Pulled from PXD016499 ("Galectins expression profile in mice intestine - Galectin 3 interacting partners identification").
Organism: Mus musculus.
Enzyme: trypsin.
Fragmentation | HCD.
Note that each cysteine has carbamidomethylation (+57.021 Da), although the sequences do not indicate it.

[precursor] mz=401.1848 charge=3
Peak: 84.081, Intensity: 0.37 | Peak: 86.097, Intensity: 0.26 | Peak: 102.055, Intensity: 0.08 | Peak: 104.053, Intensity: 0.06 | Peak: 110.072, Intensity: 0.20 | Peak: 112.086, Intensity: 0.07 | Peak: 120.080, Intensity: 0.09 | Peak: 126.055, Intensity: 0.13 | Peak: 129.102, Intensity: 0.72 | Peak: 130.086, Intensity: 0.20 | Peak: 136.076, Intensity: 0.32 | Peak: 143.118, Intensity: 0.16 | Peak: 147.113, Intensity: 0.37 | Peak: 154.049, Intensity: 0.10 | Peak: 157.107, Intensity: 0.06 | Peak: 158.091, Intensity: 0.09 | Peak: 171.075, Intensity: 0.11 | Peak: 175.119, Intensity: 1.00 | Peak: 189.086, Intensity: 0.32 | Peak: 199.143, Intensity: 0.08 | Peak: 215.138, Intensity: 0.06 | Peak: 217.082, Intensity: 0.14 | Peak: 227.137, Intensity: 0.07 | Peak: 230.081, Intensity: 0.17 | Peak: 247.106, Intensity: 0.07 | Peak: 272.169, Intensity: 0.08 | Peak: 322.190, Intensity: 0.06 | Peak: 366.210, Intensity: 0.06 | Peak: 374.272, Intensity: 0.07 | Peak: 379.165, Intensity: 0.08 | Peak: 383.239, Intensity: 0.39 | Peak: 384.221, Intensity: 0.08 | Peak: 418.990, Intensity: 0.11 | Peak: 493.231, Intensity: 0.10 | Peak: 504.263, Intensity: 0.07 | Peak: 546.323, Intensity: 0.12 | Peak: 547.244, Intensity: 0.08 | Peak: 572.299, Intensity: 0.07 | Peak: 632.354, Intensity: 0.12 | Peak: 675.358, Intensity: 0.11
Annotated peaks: 147.113 y1, 374.272 y3, 546.323 y5, 675.358 y6, 493.231 y8^2+, 217.082 b2, 129.102 y1-H2O, 130.086 y1-NH3, 189.086 a2, 84.081 immonium K-NH3, 102.055 immonium E, 104.053 immonium M, 136.076 immonium Y
Putative peptide: SEYM[Oxidation]EGDVKK
Posterior probability: 0.99
Modified residues: oxidation on M4; Theoretical neutral mass: 1200.5333 Da; Bonds covered: 5 of 9; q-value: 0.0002; Order not shown by the fragments: S1-E2, Y3-M4, G6-D7, V8-K9